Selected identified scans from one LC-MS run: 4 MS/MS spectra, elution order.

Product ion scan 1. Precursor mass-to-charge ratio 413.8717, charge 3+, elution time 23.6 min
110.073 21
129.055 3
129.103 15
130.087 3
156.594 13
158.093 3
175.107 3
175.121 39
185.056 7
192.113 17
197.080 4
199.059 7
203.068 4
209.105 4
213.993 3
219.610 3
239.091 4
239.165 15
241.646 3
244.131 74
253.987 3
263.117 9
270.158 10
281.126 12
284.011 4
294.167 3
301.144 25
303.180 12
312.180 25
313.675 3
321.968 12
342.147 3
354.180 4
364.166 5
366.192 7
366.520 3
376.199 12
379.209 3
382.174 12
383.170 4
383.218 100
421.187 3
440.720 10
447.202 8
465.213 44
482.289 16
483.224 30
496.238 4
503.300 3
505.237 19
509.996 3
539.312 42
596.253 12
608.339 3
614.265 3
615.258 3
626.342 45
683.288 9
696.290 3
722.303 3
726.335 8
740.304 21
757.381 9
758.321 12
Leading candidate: (+42.01)-THTTMSGVAHR
Posterior probability: 99%
PTMs: acetylation on the N-terminus; Chemical formula: C50H82N18O17S; Calculated monoisotopic mass: 1238.5826 Da; Explained intensity: 73%; Organism: Homo sapiens
Fragment ions: 110.073: Imm-H | 156.594: y2++ | 158.093: y1-NH3 | 175.121: y1 | 192.113: y3++ | 209.105: internal AH | 241.646: y4++ | 244.131: internal SGV | 263.117: b2-H2O | 270.158: y5++ | 281.126: b2 | 312.180: y2 | 313.675: y6++ | 342.147: b6-H2O++ | 354.180: a3 | 364.166: b3-H2O | 366.192: y3-NH3 | 382.174: b3 | 383.218: y3 | 465.213: b4-H2O | 482.289: y4 | 483.224: b4 | 539.312: y5 | 596.253: b5-H2O | 614.265: b5 | 626.342: y6 | 683.288: b6-H2O | 740.304: b7-H2O | 757.381: y7 | 758.321: b7

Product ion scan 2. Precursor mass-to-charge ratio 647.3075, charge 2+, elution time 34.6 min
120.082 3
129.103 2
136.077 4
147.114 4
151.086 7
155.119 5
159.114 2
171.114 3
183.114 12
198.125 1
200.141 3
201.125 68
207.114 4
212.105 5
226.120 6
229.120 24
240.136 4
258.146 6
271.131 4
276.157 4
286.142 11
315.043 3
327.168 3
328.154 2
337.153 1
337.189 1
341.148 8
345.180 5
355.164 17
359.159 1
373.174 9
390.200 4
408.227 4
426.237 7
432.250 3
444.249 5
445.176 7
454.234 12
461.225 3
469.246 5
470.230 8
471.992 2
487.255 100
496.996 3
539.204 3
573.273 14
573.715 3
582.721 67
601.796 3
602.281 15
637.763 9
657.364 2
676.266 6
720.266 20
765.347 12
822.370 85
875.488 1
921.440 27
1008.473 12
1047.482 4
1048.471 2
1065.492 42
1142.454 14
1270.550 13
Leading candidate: N(+0.98)LGSVGYDPNEK
Posterior probability: 99%
PTMs: deamidation on N1; Chemical formula: C55H84N14O22; Calculated monoisotopic mass: 1292.5885 Da; Explained intensity: 67%; Organism: Homo sapiens
Fragment ions: 129.103: y1-H2O | 136.077: Imm-Y | 147.114: y1 | 171.114: internal LG | 201.125: a2 | 212.105: internal PN | 229.120: b2 | 258.146: a3 | 276.157: y2 | 286.142: b3 | 341.148: internal PNE | 345.180: a4 | 355.164: b4-H2O | 373.174: b4 | 390.200: y3 | 454.234: b5-H2O | 461.225: y8++ | 469.246: y4-H2O | 470.230: y4-NH3 | 487.255: y4 | 602.281: y5 | 765.347: y6 | 822.370: y7 | 921.440: y8 | 1008.473: y9 | 1047.482: y10-H2O | 1048.471: y10-NH3 | 1065.492: y10

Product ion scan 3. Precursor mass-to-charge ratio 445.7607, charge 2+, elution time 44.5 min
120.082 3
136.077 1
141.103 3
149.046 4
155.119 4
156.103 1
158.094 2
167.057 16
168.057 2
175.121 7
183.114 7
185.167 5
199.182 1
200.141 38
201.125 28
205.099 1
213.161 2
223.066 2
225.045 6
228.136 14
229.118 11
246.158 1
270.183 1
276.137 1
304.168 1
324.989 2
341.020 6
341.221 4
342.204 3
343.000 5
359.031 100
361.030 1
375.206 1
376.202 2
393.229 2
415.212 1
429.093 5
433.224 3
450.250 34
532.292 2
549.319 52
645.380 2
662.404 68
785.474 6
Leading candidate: N(+0.98)IIVGFAR
Posterior probability: 95%
PTMs: deamidation on N1; Chemical formula: C41H67N11O11; Calculated monoisotopic mass: 889.5022 Da; Explained intensity: 50%; Organism: Homo sapiens
Fragment ions: 120.082: Imm-F | 158.094: y1-NH3 | 175.121: y1 | 185.167: internal IV-CO | 201.125: a2 | 205.099: internal GF | 213.161: internal IV | 229.118: b2 | 246.158: y2 | 270.183: internal IVG | 276.137: internal GFA | 304.168: internal VGF | 342.204: b3 | 375.206: internal VGFA | 376.202: y3-NH3 | 393.229: y3 | 433.224: y4-NH3 | 450.250: y4 | 532.292: y5-NH3 | 549.319: y5 | 645.380: y6-NH3 | 662.404: y6

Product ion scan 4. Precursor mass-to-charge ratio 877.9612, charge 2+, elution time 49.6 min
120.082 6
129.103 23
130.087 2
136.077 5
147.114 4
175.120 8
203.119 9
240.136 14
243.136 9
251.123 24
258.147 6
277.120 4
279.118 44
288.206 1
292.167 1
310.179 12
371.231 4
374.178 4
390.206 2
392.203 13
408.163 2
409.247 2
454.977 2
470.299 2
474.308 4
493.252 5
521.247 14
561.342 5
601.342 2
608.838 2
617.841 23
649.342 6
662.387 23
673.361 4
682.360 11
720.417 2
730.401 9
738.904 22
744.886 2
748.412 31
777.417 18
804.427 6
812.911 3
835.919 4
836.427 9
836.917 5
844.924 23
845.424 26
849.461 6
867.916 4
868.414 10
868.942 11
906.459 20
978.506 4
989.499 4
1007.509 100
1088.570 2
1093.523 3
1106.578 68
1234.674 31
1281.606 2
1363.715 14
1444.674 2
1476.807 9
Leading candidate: FMLEKVTEDTSSVLR
Posterior probability: 99%
PTMs: none; Chemical formula: C76H127N19O26S; Calculated monoisotopic mass: 1753.8920 Da; Explained intensity: 78%; Organism: Homo sapiens
Fragment ions: 120.082: Imm-F | 175.120: y1 | 240.136: internal EK-H2O | 243.136: internal LE | 251.123: a2 | 258.147: internal EK | 279.118: b2 | 288.206: y2 | 371.231: internal LEK | 374.178: internal MLE | 392.203: b3 | 470.299: internal LEKV | 474.308: y4 | 493.252: a4 | 521.247: b4 | 561.342: y5 | 608.838: y11-H2O++ | 617.841: y11++ | 649.342: b5 | 662.387: y6 | 673.361: y12-H2O++ | 682.360: y12++ | 720.417: a6 | 730.401: b6-H2O | 738.904: y13++ | 748.412: b6 | 777.417: y7 | 804.427: y14++ | 849.461: b7 | 906.459: y8 | 978.506: b8 | 989.499: y9-H2O | 1007.509: y9 | 1088.570: y10-H2O | 1093.523: b9 | 1106.578: y10 | 1234.674: y11 | 1281.606: b11 | 1363.715: y12 | 1476.807: y13

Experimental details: Sample source (organism): Homo sapiens. The digestion used trypsin. Fragmentation was done with HCD.